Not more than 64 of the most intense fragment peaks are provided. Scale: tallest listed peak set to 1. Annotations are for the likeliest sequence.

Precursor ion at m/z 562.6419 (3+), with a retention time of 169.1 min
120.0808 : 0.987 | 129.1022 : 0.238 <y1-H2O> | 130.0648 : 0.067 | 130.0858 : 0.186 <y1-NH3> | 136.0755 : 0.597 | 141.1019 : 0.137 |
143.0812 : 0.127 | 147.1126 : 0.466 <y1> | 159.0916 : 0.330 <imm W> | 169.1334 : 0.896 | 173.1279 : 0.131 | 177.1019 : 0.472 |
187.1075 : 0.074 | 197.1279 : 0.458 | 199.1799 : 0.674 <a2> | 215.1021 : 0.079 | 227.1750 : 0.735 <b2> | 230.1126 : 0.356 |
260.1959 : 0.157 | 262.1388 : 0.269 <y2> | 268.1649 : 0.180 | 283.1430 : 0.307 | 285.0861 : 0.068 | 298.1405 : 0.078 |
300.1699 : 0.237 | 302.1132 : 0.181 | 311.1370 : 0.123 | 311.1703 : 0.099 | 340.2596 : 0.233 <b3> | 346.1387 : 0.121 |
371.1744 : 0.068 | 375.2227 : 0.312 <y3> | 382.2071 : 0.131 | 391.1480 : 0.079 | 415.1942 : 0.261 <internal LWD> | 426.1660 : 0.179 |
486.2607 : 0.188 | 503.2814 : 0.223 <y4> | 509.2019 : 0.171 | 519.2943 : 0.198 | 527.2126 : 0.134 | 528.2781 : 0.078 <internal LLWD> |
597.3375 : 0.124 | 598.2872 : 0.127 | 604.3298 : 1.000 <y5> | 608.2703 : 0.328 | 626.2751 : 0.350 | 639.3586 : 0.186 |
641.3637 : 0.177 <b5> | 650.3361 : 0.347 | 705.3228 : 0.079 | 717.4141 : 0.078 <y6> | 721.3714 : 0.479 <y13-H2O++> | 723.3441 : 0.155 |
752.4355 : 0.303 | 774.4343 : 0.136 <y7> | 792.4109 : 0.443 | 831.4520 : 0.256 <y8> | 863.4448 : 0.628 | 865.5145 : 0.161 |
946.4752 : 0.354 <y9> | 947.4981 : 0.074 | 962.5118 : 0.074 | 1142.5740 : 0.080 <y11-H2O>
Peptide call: ILLWDVDGGLTQIDK
Confidence in the match: very high
Alternatives: none in contention
Monoisotopic mass: 1684.9036 Da
Precursor error: +0.2 ppm
Matched intensity: 39%
Protein: 26S proteasome non-ATPase regulatory subunit 2 (PSMD2, Q13200)
Taxon: Homo sapiens
Neutral mass: 1684.904 Da
Order taken from the database: W4-D5

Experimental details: Sampled organism(s): Homo sapiens. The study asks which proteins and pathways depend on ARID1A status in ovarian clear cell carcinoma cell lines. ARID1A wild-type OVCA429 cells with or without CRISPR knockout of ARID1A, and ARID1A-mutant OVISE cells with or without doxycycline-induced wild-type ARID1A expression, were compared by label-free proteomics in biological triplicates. Sample conditions: material: cultured cells; medium: RPMI 1640 with 10% fetal calf serum. Tandem mass spectra were obtained by HCD.